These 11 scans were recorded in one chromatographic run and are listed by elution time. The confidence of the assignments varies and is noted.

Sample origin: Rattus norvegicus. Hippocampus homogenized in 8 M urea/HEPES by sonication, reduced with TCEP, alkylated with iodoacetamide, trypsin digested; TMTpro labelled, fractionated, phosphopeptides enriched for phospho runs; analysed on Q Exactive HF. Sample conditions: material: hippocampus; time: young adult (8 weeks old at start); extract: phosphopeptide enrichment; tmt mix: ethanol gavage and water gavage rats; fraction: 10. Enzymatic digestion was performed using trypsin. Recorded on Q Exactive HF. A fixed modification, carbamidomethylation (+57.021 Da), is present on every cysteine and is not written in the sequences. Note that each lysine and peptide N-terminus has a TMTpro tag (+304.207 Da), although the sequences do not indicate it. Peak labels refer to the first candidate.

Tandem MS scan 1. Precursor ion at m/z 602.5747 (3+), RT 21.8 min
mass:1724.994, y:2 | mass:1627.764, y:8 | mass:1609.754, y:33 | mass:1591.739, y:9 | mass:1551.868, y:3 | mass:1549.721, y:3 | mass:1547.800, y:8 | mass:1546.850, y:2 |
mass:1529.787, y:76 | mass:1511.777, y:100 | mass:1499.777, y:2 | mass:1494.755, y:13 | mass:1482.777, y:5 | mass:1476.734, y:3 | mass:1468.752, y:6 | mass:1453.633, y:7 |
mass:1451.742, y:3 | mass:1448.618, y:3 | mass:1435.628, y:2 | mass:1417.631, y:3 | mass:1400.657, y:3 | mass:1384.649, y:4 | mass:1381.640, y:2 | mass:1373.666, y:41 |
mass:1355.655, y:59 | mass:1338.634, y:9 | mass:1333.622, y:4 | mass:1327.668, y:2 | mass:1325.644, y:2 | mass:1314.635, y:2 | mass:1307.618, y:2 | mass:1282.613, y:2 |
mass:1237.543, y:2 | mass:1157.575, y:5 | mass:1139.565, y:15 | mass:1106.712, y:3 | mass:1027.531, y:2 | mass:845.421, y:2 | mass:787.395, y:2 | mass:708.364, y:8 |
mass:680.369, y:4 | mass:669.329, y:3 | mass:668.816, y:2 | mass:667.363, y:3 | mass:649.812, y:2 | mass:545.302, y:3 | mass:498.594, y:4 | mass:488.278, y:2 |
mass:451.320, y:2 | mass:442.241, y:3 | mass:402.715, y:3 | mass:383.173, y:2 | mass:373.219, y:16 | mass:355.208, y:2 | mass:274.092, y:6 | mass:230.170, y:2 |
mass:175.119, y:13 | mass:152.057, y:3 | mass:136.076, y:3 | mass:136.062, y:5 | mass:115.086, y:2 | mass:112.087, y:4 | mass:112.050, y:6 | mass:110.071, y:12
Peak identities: 175.119 y1 +R, 373.219 y3 +PT, 355.208 y3-H2O, 442.241 y4-H3PO4, 383.173 y6-H3PO4^2, 488.278 b3-H3PO4, 545.302 b4-H3PO4, 708.364 b5-H3PO4, 845.421 b6-H3PO4, 110.071 Imm-H, 112.087 Imm-R-NH3, 136.076 Imm-Y
Possible peptides:
* GGS(ph)GYHS(ph)RS(ph)PTR | 0.80

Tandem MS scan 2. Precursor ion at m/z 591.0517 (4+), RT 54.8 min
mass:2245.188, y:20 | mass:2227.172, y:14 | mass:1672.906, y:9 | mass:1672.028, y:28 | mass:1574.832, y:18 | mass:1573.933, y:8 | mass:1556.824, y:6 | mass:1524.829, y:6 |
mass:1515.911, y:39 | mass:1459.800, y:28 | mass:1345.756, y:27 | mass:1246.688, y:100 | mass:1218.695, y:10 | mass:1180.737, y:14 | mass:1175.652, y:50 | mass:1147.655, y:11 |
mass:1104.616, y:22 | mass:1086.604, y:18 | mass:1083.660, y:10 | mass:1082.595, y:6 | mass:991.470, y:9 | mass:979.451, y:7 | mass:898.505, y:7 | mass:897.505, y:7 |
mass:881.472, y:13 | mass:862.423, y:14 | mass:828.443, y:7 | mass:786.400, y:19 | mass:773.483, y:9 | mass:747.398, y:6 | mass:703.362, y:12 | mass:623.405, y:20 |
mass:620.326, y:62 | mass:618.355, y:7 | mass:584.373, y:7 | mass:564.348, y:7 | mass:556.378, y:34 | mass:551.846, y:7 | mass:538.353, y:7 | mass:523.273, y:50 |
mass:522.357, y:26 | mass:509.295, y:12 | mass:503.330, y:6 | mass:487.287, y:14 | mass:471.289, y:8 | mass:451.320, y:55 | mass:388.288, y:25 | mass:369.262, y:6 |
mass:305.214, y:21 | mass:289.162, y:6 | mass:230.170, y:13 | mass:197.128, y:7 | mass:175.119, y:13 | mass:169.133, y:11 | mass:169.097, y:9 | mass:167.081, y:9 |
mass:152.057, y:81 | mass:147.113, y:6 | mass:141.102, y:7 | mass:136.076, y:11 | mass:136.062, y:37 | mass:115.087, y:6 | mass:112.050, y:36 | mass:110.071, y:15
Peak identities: 175.119 y1 +R, 289.162 y2 +N, 523.273 y4 +PH, 620.326 y5 +P, 509.295 b6^2, 1104.616 b7 +S, 1175.652 b8 +A, 1246.688 b9 +A, 1345.756 b10 +V, 1459.800 b11 +N, 703.362 y6-H3PO4, 1086.604 b7-H2O, 862.423 b13-H2O^2, 1147.655 a8, 1218.695 a9, 110.071 Imm-H, 305.214 tag ion
Possible peptides:
* RLSMPQSAAVNTT(ph)PPHNR | 0.98

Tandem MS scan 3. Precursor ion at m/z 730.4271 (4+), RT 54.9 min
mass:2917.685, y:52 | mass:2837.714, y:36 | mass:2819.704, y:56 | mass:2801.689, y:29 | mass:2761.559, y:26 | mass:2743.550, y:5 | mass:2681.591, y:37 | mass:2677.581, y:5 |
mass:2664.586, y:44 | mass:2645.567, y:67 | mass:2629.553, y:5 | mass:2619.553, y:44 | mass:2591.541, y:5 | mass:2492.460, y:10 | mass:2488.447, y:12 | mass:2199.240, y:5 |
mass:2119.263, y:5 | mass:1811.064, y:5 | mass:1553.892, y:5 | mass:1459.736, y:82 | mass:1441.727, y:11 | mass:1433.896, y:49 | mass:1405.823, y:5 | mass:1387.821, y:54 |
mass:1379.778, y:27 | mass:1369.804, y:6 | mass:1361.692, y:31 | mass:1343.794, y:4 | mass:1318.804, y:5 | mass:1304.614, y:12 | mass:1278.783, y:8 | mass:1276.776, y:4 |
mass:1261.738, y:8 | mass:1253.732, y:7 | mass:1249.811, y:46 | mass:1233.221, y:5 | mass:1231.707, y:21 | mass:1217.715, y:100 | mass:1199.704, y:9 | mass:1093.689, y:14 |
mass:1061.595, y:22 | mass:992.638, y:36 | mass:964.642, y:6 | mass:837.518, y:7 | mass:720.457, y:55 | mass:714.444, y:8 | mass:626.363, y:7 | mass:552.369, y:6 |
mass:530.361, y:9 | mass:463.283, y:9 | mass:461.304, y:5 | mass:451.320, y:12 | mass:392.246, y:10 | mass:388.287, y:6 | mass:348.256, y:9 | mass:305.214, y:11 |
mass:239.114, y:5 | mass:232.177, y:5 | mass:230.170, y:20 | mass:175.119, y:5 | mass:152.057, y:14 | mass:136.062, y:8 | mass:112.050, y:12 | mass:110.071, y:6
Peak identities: 451.320 y1 +K, 552.369 y2 +T, 720.457 y4 +PA, 1249.811 y6 +PK, 1433.896 y8 +PS, 392.246 b1 +S, 463.283 b2 +A, 992.638 b4 +PK, 1318.804 b7 +PQT, 2199.240 b12, 1387.821 b8-H3PO4, 964.642 a4, 714.444 int(PSPK), 305.214 tag ion
Possible peptides:
* SAPKPQTS(ph)PSPKPATK | 0.80
* SAPKPQTSPS(ph)PKPATK | 0.15
The doubt is over which residue is modified.

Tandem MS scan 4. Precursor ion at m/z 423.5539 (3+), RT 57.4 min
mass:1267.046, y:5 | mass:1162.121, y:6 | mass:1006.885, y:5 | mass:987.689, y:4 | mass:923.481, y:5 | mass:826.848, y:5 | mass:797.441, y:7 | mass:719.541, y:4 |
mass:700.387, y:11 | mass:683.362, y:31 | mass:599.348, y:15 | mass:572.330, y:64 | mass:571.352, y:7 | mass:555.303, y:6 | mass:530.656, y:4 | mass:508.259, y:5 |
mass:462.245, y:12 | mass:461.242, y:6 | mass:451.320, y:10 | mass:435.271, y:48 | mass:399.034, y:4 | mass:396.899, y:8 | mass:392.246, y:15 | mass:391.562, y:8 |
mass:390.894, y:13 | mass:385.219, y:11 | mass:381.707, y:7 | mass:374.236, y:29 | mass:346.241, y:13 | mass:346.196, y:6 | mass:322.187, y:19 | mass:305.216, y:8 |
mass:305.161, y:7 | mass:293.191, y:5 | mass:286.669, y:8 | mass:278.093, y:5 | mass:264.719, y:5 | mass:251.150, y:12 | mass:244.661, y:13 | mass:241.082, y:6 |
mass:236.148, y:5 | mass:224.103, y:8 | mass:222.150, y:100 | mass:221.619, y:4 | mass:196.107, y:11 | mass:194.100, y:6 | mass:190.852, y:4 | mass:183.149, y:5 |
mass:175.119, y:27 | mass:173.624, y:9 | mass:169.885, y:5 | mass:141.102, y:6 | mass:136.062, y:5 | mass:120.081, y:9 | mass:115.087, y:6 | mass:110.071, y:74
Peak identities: 175.119 y1 +R, 322.187 y2 +F, 435.271 y3 +L, 572.330 y4 +H, 286.669 y4^2, 700.387 y5 +Q, 797.441 y6 +P, 305.161 y2-NH3, 555.303 y4-NH3, 683.362 y5-NH3, 599.348 b3-H3PO4, 390.894 precursor-H3PO4^3, 251.150 int(HL), 110.071 Imm-H, 120.081 Imm-F, 305.216 tag ion
Possible peptides:
* S(ph)PQHLFR | 0.99

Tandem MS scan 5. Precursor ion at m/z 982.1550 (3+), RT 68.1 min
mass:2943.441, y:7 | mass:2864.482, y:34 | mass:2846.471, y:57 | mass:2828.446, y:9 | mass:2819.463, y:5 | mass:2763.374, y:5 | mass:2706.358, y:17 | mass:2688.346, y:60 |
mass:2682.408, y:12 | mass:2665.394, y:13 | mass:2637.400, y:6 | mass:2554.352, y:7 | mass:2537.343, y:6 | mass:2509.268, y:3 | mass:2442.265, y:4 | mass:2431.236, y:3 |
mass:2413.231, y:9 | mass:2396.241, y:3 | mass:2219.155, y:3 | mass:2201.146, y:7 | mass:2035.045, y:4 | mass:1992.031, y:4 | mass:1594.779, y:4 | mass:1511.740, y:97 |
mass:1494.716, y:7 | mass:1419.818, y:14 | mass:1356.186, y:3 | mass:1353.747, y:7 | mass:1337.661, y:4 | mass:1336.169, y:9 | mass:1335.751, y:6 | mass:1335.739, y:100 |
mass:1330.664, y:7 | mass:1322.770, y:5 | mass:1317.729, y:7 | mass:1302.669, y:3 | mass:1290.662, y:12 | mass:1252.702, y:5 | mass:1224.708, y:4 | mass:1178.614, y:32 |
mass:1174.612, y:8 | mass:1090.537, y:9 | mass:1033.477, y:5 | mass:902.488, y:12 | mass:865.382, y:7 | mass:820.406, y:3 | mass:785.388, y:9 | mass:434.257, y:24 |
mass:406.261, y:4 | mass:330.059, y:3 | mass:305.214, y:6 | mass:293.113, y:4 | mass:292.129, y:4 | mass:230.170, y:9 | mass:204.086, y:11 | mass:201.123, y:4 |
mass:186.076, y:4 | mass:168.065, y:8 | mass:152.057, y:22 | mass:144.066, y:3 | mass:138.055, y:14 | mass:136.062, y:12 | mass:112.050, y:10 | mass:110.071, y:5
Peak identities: 865.382 y7, 1033.477 y9 +PA, 1511.740 y13, 434.257 b1 +E, 820.406 b5, 1252.702 b6 +K, 2763.374 b19, 292.129 y2-H2O, 293.113 y2-NH3, 1494.716 y13-NH3, 1594.779 y14-H3PO4, 2201.146 y17-H3PO4, 2413.231 y19-H3PO4, 1335.739 b7-H3PO4, 2537.343 b18-H3PO4, 2665.394 b19-H3PO4, 406.261 a1, 1224.708 a6, 305.214 tag ion
Possible peptides:
* EPDSSKT(ph)PPQRPAPQGCLQY | 0.90

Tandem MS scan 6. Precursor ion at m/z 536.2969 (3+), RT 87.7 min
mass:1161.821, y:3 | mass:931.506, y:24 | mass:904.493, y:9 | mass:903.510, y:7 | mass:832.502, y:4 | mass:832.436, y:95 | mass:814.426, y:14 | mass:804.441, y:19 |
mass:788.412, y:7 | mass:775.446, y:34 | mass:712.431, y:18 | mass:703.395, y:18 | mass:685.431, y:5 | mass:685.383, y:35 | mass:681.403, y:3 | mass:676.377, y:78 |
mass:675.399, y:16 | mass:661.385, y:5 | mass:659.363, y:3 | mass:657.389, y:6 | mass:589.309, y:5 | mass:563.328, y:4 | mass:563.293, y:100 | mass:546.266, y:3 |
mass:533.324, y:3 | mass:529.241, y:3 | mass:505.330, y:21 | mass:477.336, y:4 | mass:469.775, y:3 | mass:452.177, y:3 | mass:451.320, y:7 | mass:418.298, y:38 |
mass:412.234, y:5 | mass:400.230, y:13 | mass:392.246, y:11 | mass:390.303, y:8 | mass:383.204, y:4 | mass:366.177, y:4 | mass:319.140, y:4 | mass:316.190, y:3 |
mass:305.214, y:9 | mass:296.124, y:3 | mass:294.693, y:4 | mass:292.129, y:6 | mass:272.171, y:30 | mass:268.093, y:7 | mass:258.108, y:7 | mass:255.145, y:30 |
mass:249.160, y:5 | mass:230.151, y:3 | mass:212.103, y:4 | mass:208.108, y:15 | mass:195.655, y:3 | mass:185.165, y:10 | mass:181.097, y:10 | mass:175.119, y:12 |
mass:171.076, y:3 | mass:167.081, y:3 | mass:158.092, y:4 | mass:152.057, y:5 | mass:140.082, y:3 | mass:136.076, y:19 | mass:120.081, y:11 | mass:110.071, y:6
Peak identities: 175.119 y1 +R, 272.171 y2 +P, 400.230 y3 +Q, 563.293 y4 +Y, 676.377 y5 +I, 775.446 y6 +V, 904.493 y7 +E, 418.298 b1 +I, 533.324 b2 +D, 703.395 b4 +S(-h2o)T, 832.436 b5 +E, 931.506 b6 +V, 158.092 y1-NH3, 255.145 y2-NH3, 383.204 y3-NH3, 546.266 y4-NH3, 685.383 b4-H2O, 814.426 b5-H2O, 390.303 a1, 505.330 a2, 675.399 a4, 804.441 a5, 903.510 a6, 171.076 int(S(-h2o)T), 292.129 int(YQ), 136.076 Imm-Y, 305.214 tag ion
Possible peptides:
* IDS(-h2o)TEVIYQPR | 0.70
* IDST(-h2o)EVIYQPR | 0.15
The doubt is over which residue is modified.

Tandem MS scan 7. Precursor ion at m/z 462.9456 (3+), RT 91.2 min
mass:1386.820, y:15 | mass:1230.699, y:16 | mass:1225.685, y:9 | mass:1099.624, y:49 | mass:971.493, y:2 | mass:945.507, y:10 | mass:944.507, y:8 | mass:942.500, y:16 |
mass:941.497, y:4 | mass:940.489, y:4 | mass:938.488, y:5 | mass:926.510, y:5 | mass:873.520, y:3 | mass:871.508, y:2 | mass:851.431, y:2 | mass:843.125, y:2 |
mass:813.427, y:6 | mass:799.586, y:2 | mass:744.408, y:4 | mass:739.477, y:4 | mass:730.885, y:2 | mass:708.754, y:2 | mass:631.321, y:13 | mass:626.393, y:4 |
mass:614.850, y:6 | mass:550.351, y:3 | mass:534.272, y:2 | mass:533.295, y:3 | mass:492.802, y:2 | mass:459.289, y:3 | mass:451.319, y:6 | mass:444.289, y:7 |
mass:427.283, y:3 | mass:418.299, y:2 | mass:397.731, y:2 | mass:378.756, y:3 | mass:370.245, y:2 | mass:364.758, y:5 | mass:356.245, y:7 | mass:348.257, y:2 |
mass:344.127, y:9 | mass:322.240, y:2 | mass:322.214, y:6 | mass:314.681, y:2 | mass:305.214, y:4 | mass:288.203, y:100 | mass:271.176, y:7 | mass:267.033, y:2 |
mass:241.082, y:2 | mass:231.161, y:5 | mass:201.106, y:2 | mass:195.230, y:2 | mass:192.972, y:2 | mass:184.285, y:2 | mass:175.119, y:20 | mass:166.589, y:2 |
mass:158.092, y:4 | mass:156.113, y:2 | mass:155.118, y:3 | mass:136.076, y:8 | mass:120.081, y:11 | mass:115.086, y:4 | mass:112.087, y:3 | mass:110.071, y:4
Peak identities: 175.119 y1 +R, 288.203 y2 +I, 534.272 y4 +MD, 631.321 y5 +P, 744.408 y6 +L, 813.427 y7 +S(-h2o), 926.510 y8 +L, 231.161 b1^2 +R, 322.214 b3^2 +LS(-h2o), 378.756 b4^2 +L, 427.283 b5^2 +P, 492.802 b6^2 +M, 1099.624 b7 +D, 158.092 y1-NH3, 271.176 y2-NH3, 626.393 b3-NH3, 739.477 b4-NH3, 370.245 b4-NH3^2, 1386.820 precursor, 344.127 int(PMD), 112.087 Imm-R-NH3, 305.214 tag ion
Possible peptides:
* RLS(-h2o)LPMDIR | 0.90

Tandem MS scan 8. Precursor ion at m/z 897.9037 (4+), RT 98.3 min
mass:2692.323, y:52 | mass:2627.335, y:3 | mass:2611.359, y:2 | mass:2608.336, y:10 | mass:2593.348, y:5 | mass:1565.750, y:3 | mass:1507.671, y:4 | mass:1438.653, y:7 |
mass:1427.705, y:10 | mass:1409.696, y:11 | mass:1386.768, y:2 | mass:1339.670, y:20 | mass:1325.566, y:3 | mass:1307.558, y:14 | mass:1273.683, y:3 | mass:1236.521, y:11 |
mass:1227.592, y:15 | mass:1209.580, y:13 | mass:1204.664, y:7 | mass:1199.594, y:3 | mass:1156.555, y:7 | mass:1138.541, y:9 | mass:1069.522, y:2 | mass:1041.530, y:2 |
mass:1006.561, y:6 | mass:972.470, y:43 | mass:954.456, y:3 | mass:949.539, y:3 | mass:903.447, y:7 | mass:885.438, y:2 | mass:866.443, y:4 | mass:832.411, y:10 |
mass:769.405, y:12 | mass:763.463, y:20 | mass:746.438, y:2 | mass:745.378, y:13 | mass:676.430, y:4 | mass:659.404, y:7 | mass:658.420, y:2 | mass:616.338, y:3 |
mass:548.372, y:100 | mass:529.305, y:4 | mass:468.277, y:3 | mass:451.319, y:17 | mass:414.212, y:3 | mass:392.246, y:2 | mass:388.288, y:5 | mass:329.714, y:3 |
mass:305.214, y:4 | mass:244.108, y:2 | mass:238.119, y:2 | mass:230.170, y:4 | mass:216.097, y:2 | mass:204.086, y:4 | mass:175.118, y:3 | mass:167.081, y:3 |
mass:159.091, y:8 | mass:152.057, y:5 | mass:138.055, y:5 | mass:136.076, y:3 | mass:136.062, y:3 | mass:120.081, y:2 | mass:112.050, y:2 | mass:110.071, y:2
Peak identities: 451.319 y1 +K, 548.372 y2 +P, 676.430 y3 +Q, 763.463 y4 +S, 949.539 y5 +W, 1006.561 y6 +G, 1204.664 y8 +PT, 392.246 b1 +S, 529.305 b2 +H, 616.338 b3 +S, 745.378 b4 +E, 832.411 b5 +S, 903.447 b6 +A, 1325.566 b10, 1438.653 b11 +L, 658.420 y3-H2O, 659.404 y3-NH3, 746.438 y4-NH3, 1273.683 y9-H3PO4, 1386.768 y10-H3PO4, 885.438 b6-H2O, 972.470 b7-H3PO4, 1069.522 b8-H3PO4, 1156.555 b9-H3PO4, 1236.521 b9-H2O, 1227.592 b10-H3PO4, 1307.558 b10-H2O, 1427.705 b12-H3PO4, 1507.671 b12-H2O, 216.097 int(SQ), 244.108 int(GW), 110.071 Imm-H, 159.091 Imm-W, 305.214 tag ion
Possible peptides:
* SHSESAS(ph)PSALSS(ph)SPNNLS(ph)PTGWSQPK | 0.65
* SHSESAS(ph)PSALS(ph)SSPNNLS(ph)PTGWSQPK | 0.20
* SHSESAS(ph)PSALSS(ph)S(ph)PNNLSPTGWSQPK | 0.10
The doubt is over which residue is modified.

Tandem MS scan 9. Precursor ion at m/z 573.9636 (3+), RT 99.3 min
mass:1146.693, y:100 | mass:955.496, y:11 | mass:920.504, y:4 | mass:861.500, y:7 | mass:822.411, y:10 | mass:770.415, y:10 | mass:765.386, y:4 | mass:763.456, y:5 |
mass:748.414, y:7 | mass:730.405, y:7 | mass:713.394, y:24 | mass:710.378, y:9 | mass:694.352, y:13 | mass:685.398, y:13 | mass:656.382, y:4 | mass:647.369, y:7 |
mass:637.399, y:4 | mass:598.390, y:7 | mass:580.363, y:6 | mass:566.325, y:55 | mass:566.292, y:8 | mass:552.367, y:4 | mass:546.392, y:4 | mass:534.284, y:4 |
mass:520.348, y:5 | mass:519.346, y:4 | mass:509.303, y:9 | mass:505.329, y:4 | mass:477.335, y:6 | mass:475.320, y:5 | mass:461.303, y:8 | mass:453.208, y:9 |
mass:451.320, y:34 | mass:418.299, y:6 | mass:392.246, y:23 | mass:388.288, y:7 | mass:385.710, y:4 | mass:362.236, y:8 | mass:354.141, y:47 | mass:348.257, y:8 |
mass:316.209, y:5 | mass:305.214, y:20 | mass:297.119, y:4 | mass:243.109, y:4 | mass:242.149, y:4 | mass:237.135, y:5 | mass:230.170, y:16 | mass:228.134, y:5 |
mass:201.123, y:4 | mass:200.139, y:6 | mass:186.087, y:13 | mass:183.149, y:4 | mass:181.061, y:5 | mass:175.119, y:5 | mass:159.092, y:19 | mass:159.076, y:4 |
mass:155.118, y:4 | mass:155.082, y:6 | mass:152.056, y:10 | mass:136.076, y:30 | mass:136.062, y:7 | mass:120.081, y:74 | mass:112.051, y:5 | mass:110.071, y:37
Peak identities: 354.141 y3 +HS(-h2o)E, 453.208 y4 +V, 566.292 y5 +L, 694.352 y7 +GA, 765.386 y8 +A, 822.411 y9 +G, 362.236 b1 +G, 509.303 b2 +F, 566.325 b3 +G, 713.394 b4 +F, 770.415 b5 +G, 955.496 b7 +QG, 685.398 a4, 186.087 int(GAG), 242.149 int(GAL), 243.109 int(GQG), 110.071 Imm-H, 120.081 Imm-F, 305.214 tag ion
Possible peptides:
* GFGFGQGAGALVHS(-h2o)E | 0.80
* GFGFGQGAGALVHSE(-h2o) | 0.10
The doubt is over which residue is modified.

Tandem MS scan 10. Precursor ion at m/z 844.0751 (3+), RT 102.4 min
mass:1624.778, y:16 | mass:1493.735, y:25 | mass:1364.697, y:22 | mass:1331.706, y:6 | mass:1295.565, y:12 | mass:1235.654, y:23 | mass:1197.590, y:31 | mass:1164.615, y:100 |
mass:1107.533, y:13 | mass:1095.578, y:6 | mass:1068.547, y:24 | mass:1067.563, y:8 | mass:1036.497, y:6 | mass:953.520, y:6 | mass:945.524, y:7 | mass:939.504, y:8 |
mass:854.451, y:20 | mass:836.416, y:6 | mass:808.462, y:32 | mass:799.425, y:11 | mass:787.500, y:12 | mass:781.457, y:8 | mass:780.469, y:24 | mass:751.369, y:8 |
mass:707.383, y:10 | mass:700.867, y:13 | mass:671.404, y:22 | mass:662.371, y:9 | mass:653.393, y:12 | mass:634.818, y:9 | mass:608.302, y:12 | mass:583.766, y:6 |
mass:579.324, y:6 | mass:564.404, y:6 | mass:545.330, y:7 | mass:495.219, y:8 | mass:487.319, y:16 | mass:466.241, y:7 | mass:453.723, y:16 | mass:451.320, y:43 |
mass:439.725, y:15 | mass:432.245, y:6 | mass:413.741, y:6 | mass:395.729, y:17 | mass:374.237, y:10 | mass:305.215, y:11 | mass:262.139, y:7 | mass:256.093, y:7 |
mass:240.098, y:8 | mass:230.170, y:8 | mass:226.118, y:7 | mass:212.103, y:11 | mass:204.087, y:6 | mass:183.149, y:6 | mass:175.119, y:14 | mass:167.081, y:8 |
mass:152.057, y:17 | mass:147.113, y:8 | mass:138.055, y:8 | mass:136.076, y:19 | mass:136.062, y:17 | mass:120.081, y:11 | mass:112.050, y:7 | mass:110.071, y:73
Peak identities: 175.119 y1 +R, 466.241 y3 +YQ, 579.324 y4 +L, 707.383 y5 +Q, 854.451 y6 +F, 953.520 y7 +V, 1067.563 y8 +N, 1164.615 y9 +P, 1235.654 y10 +A, 1364.697 y11 +E, 1493.735 y12 +E, 1624.778 y13 +M, 453.723 b5^2, 583.766 b7^2 +ME, 1295.565 b8 +E, 487.319 b2-H3PO4, 671.404 b4-H3PO4, 751.369 b4-H2O, 808.462 b5-H3PO4, 939.504 b6-H3PO4, 1068.547 b7-H3PO4, 1197.590 b8-H3PO4, 634.818 b9-H3PO4^2, 212.103 int(PN), 110.071 Imm-H, 120.081 Imm-F, 136.076 Imm-Y, 305.215 tag ion
Possible peptides:
* S(ph)LPSHMEEAPNVFQLYQR | 0.98

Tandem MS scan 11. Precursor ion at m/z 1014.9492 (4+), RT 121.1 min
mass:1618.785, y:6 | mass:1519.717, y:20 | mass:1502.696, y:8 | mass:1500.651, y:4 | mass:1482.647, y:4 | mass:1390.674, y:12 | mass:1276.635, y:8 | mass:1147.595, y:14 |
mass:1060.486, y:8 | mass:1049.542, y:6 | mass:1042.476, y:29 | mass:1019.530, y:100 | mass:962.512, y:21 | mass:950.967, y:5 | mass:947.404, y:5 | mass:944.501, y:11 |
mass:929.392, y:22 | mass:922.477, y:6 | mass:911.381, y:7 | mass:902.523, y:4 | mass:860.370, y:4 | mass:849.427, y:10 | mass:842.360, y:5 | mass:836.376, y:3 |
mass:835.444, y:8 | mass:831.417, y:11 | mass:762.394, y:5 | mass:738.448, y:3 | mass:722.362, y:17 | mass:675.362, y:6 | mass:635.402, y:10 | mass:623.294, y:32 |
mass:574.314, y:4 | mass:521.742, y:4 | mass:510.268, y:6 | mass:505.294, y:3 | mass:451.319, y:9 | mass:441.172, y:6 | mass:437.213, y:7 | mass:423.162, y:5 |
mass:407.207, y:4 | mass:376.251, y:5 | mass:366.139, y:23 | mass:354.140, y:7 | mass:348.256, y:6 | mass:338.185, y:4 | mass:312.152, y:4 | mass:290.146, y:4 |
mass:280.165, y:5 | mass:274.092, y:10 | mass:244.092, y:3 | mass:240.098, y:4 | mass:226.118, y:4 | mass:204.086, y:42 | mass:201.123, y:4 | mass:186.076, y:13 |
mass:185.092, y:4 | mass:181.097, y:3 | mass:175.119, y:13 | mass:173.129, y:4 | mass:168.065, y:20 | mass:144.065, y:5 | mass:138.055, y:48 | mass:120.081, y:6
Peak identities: 175.119 y1 +R, 290.146 y2 +D, 437.213 y3 +F, 623.294 y4 +W, 312.152 y4^2, 722.362 y5 +V, 835.444 y6 +L, 922.477 y7 +S, 1019.530 y8 +P, 510.268 y8^2, 1147.595 y9 +Q, 1276.635 y10 +E, 1390.674 y11 +N, 1519.717 y12 +E, 1618.785 y13 +V, 376.251 b1 +A, 505.294 b2 +E, 860.370 b5 +S(ph)TS, 947.404 b6 +S, 1060.486 b7 +I, 1502.696 y12-NH3, 574.314 b3-H3PO4, 675.362 b4-H3PO4, 762.394 b5-H3PO4, 842.360 b5-H2O, 849.427 b6-H3PO4, 929.392 b6-H2O, 962.512 b7-H3PO4, 1042.476 b7-H2O, 1049.542 b8-H3PO4, 348.256 a1, 173.129 int(SI-CO), 185.092 int(PS), 201.123 int(SI), 226.118 int(QP), 244.092 int(EN), 120.081 Imm-F
Possible peptides:
* AES(ph)TSSISSTNSLSAATT(ph)PT(ph)VENEQPSLVWFDR | 0.25
* AES(ph)TSSISS(ph)TNSLSAATTPT(ph)VENEQPSLVWFDR | 0.15
* AES(ph)TSSISSTNS(ph)LSAATTPT(ph)VENEQPSLVWFDR | 0.10
* AES(ph)TSSISSTNSLS(ph)AATTPT(ph)VENEQPSLVWFDR | 0.10
The doubt is over which residue is modified.